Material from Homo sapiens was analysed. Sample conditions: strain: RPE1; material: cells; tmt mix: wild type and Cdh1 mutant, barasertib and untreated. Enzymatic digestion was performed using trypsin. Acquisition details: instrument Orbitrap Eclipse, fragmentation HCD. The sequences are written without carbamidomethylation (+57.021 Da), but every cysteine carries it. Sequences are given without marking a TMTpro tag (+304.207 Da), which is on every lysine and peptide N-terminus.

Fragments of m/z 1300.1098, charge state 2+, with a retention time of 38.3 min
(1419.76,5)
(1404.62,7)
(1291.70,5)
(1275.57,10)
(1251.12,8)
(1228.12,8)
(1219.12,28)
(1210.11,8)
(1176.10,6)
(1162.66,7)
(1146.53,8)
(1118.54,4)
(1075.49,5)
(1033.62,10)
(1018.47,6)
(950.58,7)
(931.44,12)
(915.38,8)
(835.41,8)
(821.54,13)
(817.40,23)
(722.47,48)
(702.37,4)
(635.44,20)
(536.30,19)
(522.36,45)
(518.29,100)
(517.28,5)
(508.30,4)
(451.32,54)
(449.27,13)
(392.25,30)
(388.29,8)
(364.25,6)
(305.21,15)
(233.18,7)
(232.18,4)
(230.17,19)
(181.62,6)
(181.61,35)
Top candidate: SGSPS[+79.9663]DNSGAEEM[+15.9949]EVSLAK
Certainty: uncertain
Not ruled out: SGS[+79.9663]PSDNSGAEEM[+15.9949]EVSLAK (outside chance)
These differ only in where the modification sits.
Taxon: Homo sapiens
Annotation under the best match: 451.32 y1+ | 522.36 y2+ | 635.44 y3+ | 722.47 y4+ | 821.54 y5+ | 950.58 y6+ | 392.25 b1+ | 449.27 b2+ | 536.30 b3+ | 915.38 b6+ | 1033.62 y7-CH4SO+ | 1162.66 y8-CH4SO+ | 1291.70 y9-CH4SO+ | 1419.76 y11-CH4SO+ | 518.29 b3-H2O+ | 702.37 b5-H3PO4+ | 817.40 b6-H3PO4+ | 931.44 b7-H3PO4+ | 1018.47 b8-H3PO4+ | 1075.49 b9-H3PO4+ | 1146.53 b10-H3PO4+ | 1275.57 b11-H3PO4+ | 1404.62 b12-H3PO4+ | 364.25 a1+ | 508.30 a3+ | 1251.12 precursor-H3PO4++ | 305.21 intact tag